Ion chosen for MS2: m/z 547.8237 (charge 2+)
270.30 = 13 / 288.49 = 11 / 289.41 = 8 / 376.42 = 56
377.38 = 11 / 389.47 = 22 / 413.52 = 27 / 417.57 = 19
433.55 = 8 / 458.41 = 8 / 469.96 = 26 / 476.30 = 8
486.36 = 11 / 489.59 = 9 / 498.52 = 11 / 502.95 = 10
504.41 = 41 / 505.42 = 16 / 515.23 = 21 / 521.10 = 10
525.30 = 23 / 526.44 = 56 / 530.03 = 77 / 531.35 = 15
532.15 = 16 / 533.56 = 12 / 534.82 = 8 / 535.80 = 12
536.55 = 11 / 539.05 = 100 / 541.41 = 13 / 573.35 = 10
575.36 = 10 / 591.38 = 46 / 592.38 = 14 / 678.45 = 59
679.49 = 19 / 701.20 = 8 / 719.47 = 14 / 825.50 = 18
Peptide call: VGLFSSQK(+229.16) (99%)
Mods: a TMT 6/10/11-plex tag on K8; Chemical formula: C47[13C]4H84N11[15N]O14; Calculated mass: 1093.6334 Da; Precursor error: -0.5 ppm; Backbone bonds with an ion: 5 of 7; Source protein: Serine/arginine repetitive matrix protein 2 (Srrm2, Q8BTI8); Position in protein: 1350-1357; Precursor neutral mass: 1093.633 Da
Annotated peaks:
- 539.05: precursor-H2O++
- 678.45: y4
- 376.42: y1
- 591.38: b6 or y3
- 504.41: y2 or b5
- 413.52: y5++
- 469.96: y6++
- 679.49: y4 isotope
- 825.50: y5
- 719.47: b7
- 270.30: b3
- 377.38: y1 isotope
- 498.52: y7++
- 486.36: b5-H2O or y2-H2O
- 573.35: b6-H2O

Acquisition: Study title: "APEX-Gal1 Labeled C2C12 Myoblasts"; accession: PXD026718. The biological material was derived from Mus musculus. The sample: strain: C2C12; material: myoblast cells; treatment: APEX-galectin-1 proximity labeling; extract: streptavidin enrichment of biotinylated proteins. The digestion used trypsin. MS2 spectra: CID, acquired on Orbitrap Fusion. Fragment m/z values are accurate only to about 0.5.